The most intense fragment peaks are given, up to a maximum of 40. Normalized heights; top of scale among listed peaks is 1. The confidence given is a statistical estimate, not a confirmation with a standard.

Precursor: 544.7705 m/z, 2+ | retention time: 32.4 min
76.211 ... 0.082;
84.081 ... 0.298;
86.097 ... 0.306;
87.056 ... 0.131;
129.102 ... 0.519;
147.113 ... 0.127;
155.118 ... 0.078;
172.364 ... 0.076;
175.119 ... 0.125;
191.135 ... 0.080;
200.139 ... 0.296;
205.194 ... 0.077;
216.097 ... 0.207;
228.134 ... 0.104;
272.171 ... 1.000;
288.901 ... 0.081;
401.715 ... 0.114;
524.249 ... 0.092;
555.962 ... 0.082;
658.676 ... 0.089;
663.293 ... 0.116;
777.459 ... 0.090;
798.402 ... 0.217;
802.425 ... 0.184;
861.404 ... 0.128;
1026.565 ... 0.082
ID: NLIRGEDTNG (low)
What each peak is:
86.097  imm L/I
87.056  a1
200.139  a2
228.134  b2
798.402  b7
861.404  y8

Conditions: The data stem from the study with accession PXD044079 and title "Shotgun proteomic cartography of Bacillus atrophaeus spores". The analysed material came from Bacillus atrophaeus ATCC 9372. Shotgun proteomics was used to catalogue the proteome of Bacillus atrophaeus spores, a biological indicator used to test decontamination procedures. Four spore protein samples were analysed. Sample details: strain: ATCC 9372; material: spores; extract: SDS-PAGE single band, trypsin digest. Enzyme: trypsin. The mass spectrometer used for acquisition was Q Exactive HF.